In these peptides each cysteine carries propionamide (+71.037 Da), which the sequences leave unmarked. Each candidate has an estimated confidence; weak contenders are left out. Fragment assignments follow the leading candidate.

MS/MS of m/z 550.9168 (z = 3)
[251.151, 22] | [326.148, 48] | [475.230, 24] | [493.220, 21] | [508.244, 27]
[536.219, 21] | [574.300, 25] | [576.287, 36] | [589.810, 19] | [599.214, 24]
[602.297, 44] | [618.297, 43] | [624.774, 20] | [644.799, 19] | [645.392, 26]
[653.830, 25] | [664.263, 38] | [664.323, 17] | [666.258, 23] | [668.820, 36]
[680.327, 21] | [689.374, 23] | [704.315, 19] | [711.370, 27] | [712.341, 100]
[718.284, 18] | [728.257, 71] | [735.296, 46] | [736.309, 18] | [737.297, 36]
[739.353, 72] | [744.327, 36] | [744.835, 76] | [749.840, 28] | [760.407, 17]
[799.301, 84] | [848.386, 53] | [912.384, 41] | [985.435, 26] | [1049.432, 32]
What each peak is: y4+ at 599.214; y5+ +E at 728.257; y6+ +A at 799.301; y7+ +L at 912.384; y8+ +H at 1049.432; y12++ at 744.327; b5+ at 602.297; b6+ +H at 739.353; a5+ at 574.300; internal STH at 326.148
Putative peptide: YSTHLHLAEDCM[+31.9898]K
Reliability: 0.90
Precursor mass error: +6.5 ppm
Matched intensity: 34%
Bond coverage: 6 of 12
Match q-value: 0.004
Source protein: Syntaxin-binding protein 1 (STXBP1, P61764)
Location: 344-356
Organism: Homo sapiens
Neutral mass: 1649.729 Da
Order not fixed by the main ion series: S2-L5, D10-K13

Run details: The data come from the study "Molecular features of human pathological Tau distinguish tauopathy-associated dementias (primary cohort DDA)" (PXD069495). Sample species: Homo sapiens. Sample details: material: cerebral cortex; clinical group: Alzheimer disease; extract: sarkosyl-insoluble fraction. The peptides come from proteins digested with trypsin. The mass spectrometer used for acquisition was timsTOF Pro.